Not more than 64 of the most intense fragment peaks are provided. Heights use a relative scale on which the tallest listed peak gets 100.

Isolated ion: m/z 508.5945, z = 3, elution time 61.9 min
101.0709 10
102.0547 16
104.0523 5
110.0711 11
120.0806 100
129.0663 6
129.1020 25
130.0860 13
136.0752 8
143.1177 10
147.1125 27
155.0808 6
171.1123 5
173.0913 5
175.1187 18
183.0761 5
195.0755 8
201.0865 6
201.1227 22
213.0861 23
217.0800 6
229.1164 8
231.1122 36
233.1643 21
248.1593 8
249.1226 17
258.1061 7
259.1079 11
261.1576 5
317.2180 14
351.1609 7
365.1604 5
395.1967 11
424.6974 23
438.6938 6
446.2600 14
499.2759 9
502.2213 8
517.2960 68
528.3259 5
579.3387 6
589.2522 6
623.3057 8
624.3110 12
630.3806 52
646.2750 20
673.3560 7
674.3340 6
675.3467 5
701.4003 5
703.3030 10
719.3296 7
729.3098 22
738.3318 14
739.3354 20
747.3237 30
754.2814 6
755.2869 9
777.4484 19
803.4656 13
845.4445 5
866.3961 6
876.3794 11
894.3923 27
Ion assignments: 120.0806 [F immonium]; 517.2960 [y(5)]; 630.3806 [y(6)]; 231.1122 [internal-TF-H2O]; 747.3237 [b(7)]; 147.1125 [y(1)]; 894.3923 [b(8)]; 129.1020 [y(1)-H2O]; 729.3098 [b(7)-H2O]; 233.1643 [internal-FL-CO]; 646.2750 [b(6)]; 777.4484 [y(7)]; 249.1226 [internal-TF]; 102.0547 [E immonium]; 446.2600 [y(4)]; 317.2180 [y(3)]; 130.0860 [y(1)-NH3]; 876.3794 [b(8)-H2O]; 143.1177 [internal-GL-CO]; 502.2213 [b(4)]; 719.3296 [a(7)]; 258.1061 [internal-AEG]; 438.6938 [b(8)-H2O++]; 866.3961 [a(8)]; 201.0865 [internal-AE]; 217.0800 [internal-ES]; 589.2522 [b(5)]; 171.1123 [internal-GL]; 173.0913 [internal-AE-CO]; 365.1604 [b(7)-H2O++]; 183.0761 [internal-AE-H2O]; 261.1576 [internal-FL]
Top candidate: SREESGTFLAEGLK (confidence 99%)
Molecular formula: C65H106N18O24
Calculated mass: 1522.7627 Da
Backbone bonds with an ion: 9 of 13

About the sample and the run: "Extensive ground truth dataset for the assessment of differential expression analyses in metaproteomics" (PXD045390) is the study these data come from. Enzyme used for proteolysis: trypsin. Run on Orbitrap Exploris 480, fragmented with HCD.